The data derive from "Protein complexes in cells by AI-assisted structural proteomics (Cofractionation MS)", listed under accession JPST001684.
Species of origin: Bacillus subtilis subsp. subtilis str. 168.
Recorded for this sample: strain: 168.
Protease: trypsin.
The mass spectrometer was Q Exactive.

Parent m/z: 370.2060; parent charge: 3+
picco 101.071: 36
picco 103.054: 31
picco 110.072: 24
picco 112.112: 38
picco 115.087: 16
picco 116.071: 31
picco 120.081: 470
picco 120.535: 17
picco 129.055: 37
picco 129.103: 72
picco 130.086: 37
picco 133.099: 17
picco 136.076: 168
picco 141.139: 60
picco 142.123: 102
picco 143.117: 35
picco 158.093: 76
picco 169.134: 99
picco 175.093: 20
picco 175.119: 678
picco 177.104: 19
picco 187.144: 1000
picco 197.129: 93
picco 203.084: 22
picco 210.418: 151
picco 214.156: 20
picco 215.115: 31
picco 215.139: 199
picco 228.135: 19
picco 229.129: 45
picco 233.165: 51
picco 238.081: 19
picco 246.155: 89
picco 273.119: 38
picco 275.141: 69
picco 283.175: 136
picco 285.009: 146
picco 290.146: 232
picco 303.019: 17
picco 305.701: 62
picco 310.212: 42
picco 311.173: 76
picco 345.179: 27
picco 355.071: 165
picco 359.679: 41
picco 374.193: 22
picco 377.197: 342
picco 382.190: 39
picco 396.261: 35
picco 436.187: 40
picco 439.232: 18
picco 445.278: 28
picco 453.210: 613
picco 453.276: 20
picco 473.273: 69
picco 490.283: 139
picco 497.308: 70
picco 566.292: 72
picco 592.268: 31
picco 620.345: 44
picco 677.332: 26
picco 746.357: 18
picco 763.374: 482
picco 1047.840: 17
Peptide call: ITLNTLYDR
Confidence: highly likely
Mods: none
Calculated monoisotopic mass: 1107.5924 Da
Precursor mass error: +3.4 ppm
Explained intensity: 55%
Bond coverage: 5 of 8
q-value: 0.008
Taxon: Bacillus subtilis
Measured neutral mass: 1107.596 Da
Order taken from the database: I1-T2, L3-T5
Peak labels:
175.119 y1
290.146 y2
453.210 y3
566.292 y4
215.139 b2
158.093 y1-NH3
273.119 y2-NH3
436.187 y3-NH3
275.141 y4-NH3++
763.374 y6-H2O
382.190 y6-H2O++
197.129 b2-H2O
310.212 b3-H2O
187.144 a2
228.135 LN internal
136.076 imm. Y